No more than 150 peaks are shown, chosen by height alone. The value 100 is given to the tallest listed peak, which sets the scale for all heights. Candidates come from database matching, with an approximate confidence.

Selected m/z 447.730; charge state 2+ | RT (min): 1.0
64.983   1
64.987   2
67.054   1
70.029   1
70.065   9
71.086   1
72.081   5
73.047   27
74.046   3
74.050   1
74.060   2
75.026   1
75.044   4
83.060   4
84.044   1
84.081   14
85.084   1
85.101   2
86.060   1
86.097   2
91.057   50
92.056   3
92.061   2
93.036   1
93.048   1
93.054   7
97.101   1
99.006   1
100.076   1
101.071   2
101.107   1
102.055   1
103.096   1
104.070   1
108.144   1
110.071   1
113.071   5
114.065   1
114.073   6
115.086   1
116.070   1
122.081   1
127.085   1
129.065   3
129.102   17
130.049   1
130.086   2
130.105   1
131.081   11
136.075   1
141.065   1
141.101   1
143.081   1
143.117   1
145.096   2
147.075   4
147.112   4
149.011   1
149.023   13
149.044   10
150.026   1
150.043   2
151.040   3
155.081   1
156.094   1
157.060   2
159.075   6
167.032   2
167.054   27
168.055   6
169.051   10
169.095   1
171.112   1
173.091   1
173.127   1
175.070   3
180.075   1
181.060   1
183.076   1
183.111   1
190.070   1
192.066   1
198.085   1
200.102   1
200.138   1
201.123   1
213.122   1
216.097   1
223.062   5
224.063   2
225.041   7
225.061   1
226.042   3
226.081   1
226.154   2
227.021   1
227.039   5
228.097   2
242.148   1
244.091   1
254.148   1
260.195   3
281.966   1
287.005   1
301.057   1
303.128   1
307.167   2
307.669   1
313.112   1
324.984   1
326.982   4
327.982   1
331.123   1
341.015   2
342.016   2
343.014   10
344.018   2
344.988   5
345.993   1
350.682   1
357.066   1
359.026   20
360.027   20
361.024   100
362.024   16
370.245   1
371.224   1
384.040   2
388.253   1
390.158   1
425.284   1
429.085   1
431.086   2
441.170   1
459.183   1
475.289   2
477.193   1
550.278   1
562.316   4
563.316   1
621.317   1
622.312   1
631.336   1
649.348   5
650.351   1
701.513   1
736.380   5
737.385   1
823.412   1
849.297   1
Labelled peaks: y(1) (147.112) | y(2) (260.195) | y(3) (388.253) | y(4) (475.289) | y(5) (562.316) | y(6) (649.348) | y(7) (736.380) | y(8) (823.412) | b(2) (159.075) | y(1)-H2O (129.102) | y(1)-NH3 (130.086) | y(3)-H2O (370.245) | y(3)-NH3 (371.224) | y(6)-H2O (631.336) | b(2)-H2O (141.065) | b(3)-H2O (228.097) | a(2) (131.081) | immonium Q-NH3 (84.044) | immonium K-NH3 (84.081) | immonium L/I (86.097) | immonium Q (101.071) | immonium K (101.107) | immonium K-NH3 isotope (85.084) | y(1)-H2O isotope (130.105) | y(5) isotope (563.316) | y(6) isotope (650.351) | y(7) isotope (737.385)
Likeliest peptide: ASSSSSQLK - 0.90
Elemental formula: C35H63N11O16
Bond coverage: 8 of 8
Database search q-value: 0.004
Neutral mass: 893.445 Da

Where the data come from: Species of origin: Homo sapiens. Was there a digestion step? No, the peptides were measured without protease treatment. These spectra were measured on Q Exactive HF.